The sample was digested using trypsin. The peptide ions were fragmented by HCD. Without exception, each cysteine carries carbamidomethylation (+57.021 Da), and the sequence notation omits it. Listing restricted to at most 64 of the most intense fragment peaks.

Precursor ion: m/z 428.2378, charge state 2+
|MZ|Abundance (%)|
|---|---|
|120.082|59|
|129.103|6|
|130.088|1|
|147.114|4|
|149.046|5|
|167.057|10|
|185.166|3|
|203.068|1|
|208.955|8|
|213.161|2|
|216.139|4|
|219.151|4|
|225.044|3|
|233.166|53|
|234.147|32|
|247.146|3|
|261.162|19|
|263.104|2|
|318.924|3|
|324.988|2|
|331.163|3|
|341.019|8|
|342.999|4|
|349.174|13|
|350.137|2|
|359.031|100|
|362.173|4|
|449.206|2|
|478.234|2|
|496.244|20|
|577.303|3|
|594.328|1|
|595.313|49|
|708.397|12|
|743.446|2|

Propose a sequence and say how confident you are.
FLVFN(+0.98)SK [99%]

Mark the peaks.
* 147.114 = y1
* 234.147 = y2
* 349.174 = y3
* 496.244 = y4
* 595.313 = y5
* 708.397 = y6
* 261.162 = b2
* 129.103 = y1-H2O
* 130.088 = y1-NH3
* 216.139 = y2-H2O
* 331.163 = y3-H2O
* 478.234 = y4-H2O
* 577.303 = y5-H2O
* 233.166 = a2
* 185.166 = internal-LV-CO
* 203.068 = internal-N(+0.98)S
* 213.161 = internal-LV
* 219.151 = internal-VF-CO
* 247.146 = internal-VF
* 263.104 = internal-FN(+0.98)
* 350.137 = internal-FN(+0.98)S
* 362.173 = internal-VFN(+0.98)
* 449.206 = internal-VFN(+0.98)S
* 120.082 = imm. F

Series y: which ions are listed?
y1, y2, y3, y4, y5 and y6.

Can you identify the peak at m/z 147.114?
The peak at m/z 147.114 belongs to y1, i.e. the last residue (K), charge 1+.